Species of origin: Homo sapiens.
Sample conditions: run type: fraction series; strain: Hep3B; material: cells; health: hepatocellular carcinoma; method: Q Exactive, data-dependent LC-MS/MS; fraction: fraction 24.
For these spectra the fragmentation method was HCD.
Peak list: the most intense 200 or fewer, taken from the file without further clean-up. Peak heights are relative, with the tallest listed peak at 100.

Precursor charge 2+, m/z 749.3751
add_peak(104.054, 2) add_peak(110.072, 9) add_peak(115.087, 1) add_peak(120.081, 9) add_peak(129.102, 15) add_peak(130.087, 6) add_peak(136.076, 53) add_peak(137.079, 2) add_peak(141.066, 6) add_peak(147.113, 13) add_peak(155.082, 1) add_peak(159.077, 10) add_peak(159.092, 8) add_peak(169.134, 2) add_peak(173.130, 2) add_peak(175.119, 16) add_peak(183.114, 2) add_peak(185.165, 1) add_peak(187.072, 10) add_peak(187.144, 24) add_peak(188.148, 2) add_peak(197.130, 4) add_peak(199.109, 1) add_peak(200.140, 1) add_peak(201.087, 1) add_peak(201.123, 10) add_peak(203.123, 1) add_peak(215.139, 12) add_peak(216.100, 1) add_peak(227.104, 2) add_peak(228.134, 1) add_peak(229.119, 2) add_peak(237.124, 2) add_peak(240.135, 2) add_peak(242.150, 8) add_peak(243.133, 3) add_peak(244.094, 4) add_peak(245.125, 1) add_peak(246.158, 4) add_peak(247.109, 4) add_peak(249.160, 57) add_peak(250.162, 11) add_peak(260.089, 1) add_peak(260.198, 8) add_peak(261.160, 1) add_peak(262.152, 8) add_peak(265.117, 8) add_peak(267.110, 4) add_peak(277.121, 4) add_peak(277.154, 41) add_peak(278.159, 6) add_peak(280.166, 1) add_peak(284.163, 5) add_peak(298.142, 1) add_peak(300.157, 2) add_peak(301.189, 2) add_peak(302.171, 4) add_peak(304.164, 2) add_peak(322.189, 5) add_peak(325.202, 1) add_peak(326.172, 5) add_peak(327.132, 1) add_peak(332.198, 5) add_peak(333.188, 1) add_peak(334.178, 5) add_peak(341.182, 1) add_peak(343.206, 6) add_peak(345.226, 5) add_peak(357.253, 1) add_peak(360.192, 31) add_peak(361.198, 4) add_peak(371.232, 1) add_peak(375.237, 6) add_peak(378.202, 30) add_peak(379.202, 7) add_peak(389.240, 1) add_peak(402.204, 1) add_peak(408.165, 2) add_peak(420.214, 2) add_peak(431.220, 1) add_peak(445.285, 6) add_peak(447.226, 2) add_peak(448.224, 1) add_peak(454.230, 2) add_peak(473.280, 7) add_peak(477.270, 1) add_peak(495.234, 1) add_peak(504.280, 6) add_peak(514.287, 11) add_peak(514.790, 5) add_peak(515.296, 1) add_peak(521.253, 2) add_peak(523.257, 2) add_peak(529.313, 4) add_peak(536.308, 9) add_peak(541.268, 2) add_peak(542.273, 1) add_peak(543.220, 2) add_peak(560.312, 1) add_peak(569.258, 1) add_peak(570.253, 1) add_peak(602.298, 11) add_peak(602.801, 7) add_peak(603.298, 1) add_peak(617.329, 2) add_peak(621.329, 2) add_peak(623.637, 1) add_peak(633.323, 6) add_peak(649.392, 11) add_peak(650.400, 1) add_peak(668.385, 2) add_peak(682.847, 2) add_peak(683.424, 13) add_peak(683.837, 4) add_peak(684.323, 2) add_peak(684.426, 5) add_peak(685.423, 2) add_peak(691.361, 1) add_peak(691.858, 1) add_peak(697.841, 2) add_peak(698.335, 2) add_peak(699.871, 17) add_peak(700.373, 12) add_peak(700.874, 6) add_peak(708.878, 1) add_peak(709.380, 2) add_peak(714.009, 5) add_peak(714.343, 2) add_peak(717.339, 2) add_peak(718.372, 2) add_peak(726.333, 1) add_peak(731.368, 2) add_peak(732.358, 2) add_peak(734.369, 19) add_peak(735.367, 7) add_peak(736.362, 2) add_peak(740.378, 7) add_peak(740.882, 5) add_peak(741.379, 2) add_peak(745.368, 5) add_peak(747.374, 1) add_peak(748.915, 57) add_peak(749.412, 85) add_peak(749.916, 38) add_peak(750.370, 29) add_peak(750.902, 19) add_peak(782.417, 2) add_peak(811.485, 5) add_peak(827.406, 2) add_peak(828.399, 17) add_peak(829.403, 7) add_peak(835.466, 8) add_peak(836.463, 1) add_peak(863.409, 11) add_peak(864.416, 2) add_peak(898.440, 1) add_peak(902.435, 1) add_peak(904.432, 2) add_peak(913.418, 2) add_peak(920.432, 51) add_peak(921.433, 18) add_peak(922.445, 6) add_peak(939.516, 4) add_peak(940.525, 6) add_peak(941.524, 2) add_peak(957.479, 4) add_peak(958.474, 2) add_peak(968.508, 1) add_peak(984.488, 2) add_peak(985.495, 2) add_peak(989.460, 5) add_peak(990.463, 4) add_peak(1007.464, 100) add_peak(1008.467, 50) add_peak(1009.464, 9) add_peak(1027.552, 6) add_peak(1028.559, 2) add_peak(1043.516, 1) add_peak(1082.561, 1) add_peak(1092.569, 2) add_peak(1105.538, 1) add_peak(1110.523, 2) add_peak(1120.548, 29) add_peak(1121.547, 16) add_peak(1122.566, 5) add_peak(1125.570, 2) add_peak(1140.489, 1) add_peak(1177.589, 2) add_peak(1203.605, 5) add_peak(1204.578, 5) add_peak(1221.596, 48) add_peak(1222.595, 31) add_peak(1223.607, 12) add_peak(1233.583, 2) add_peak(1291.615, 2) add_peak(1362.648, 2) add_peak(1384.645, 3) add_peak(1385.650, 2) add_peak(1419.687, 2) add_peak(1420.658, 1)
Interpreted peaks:
- 175.119: y1
- 262.152: y2
- 375.237: y3
- 504.280: y4
- 633.323: y5
- 734.369: y6
- 863.409: y7
- 920.432: y8
- 1007.464: y9
- 1120.548: y10
- 1221.596: y11
- 277.154: b2
- 378.202: b3
- 245.125: y2-17
- 717.339: y6-17
- 989.460: y9-18
- 495.234: y9-18^2
- 1204.578: y11-17
- 602.298: y11-18^2
- 684.323: y12-17^2
- 360.192: b3-18
- 473.280: b4-18
- 560.312: b5-18
- 617.329: b6-18
- 249.160: a2
- 159.077: int(GE-28)
- 173.130: int(LS-28)
- 183.114: int(LS-18)
- 187.072: int(GE)
- 187.144: int(TL-28)
- 197.130: int(TL-18)
- 201.123: int(LS)
- 215.139: int(TL)
- 237.124: int(YT-28)
- 243.133: int(EL)
- 247.109: int(YT-18)
- 265.117: int(YT)
- 284.163: int(TLS-18)
- 302.171: int(TLS)
- 136.076: imm Y
- 137.079: imm Y M+1
- 188.148: int(TL-28) M+1
- 250.162: a2 M+1
- 278.159: b2 M+1
- 361.198: b3-18 M+1
- 379.202: b3 M+1
- 602.801: y11-18^2 M+1
- 603.298: y11-18^2 M+2
- 735.367: y6 M+1
- 864.416: y7 M+1
- 921.433: y8 M+1
- 990.463: y9-18 M+1
- 1008.467: y9 M+1
- 1009.464: y9 M+2
- 1121.547: y10 M+1
- 1222.595: y11 M+1
- 1223.607: y11 M+2
Best hit: LYTLSGETEELSR
Confidence: 99%
Formula: C64H104N16O25
Calculated monoisotopic mass: 1496.7359 Da
Error: -0.1 ppm
Protein: Calmodulin-regulated spectrin-associated protein 3 (CAMSAP3, Q9P1Y5)
Position in protein: 1172-1184
Protein's organism: Homo sapiens
Neutral mass: 1496.736 Da
Residues whose order the peaks leave open: L1-Y2